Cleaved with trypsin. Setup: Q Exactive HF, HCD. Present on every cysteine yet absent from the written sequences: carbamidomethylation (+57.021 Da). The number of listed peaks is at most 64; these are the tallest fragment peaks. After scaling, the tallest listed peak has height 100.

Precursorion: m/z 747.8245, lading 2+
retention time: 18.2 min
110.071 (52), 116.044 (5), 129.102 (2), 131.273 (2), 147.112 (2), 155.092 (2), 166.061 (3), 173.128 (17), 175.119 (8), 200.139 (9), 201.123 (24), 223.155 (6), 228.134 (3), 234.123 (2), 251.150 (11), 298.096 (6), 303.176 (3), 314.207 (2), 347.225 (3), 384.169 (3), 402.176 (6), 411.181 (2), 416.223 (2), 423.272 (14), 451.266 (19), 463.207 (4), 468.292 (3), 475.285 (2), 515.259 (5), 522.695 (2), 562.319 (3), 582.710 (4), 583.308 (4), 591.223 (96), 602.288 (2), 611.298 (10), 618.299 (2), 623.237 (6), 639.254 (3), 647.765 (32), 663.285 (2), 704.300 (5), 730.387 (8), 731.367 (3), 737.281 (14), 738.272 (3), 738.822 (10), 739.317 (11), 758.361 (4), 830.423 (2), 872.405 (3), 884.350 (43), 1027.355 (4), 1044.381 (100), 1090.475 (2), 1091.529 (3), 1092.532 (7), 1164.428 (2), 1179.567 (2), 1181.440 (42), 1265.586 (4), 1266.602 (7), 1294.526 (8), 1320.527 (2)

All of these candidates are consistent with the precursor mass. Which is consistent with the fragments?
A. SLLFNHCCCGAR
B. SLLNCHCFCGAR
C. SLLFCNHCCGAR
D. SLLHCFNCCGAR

D
Matched ions (b and y): 13 for A, 11 for B, 13 for C and 19 for D.

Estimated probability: 99%
Ions assigned: 1044.381 y8; 591.223 y9^2+; 110.071 imm. H; 884.350 y7; 1181.440 y9; 647.765 y10^2+; 201.123 b2; 451.266 b4; 173.128 a2; 737.281 y6; 423.272 a4; 739.317 parent-17^2+; 251.150 int. LH; 738.822 parent-18^2+; 611.298 b5; 175.119 y1; 1294.526 y10; 623.237 y5; 298.096 int. HC; 223.155 int. LH-28; 582.710 y9-17^2+; 463.207 y4; 758.361 b6; 1027.355 y8-17; 303.176 y3; 872.405 b7; 639.254 y10-17^2+; 314.207 b3; 522.695 y8^2+; 411.181 int. LHC; 1320.527 b11